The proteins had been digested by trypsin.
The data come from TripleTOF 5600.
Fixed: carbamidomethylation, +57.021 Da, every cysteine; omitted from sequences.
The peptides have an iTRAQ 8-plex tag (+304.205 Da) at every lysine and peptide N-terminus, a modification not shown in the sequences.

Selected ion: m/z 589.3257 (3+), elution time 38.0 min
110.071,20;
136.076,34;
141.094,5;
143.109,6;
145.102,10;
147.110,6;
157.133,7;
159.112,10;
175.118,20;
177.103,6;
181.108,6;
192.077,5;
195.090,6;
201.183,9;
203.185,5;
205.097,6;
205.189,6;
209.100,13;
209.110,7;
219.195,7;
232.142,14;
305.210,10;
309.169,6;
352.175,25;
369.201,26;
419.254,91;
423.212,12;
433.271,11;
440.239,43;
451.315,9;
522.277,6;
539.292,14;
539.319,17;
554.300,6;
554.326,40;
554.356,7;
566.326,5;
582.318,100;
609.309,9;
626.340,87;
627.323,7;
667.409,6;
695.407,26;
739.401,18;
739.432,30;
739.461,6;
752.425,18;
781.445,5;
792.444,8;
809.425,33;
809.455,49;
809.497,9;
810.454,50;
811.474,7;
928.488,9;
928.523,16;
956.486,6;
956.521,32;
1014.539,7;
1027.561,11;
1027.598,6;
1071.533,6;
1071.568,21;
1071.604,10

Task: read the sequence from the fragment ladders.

With a charge of 3+, the precursor at m/z 589.3257 amounts to 1764.955 Da as a neutral molecule.

y ions: C-terminus first, starting mass water plus a proton (19.018):
y1 175.118: +156.100 = R
y2 232.142: +57.024 = G
y3 369.201: +137.059 = H
y4 440.239: +71.038 = A
y6 626.340: +186.101 = perhaps S + V (order unknown)
y7 739.432: +113.092 = L/I
y8 810.454: +71.022 = A
y10 1014.539: +204.085 = perhaps F + G (order unknown)
y11 1071.568: +57.029 = G
MH+ exceeds the last y ion by 694.39, corresponding to a gap, left open

We read the b series from the N-terminus, starting from a proton (1.007):
b1 419.254: +418.247 = N with the terminal +304.21
b2 582.318: +163.064 = Y
b3 695.407: +113.089 = L/I
b4 752.425: +57.018 = G
b5 809.455: +57.030 = G
b6 956.521: +147.066 = F
b7 1027.561: +71.040 = A

These steps get as far as NYLGGFAL{186.101}AHGR, leaving the gaps open. Read L as L or I.

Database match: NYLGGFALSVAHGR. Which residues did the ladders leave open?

SV accounts for the 186.101 gap (calc. 186.100).
Calculated mass 1764.958 Da; observed 1764.955 Da.

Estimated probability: 99%
Ions assigned: 175.118: y1; 232.142: y2; 369.201: y3; 440.239: y4; 626.340: y6; 739.432: y7; 810.454: y8; 1014.539: y10; 1071.568: y11; 419.254: b1; 582.318: b2; 695.407: b3; 752.425: b4; 809.455: b5; 956.521: b6; 1027.561: b7; 352.175: y3-NH3; 423.212: y4-NH3; 522.277: y5-NH3; 609.309: y6-NH3; 792.444: y8-H2O; 554.326: a2; 667.409: a3; 928.523: a6; 177.103: int GF-CO; 195.090: int HG; 205.097: int GF; 110.071: imm(H); 136.076: imm(Y)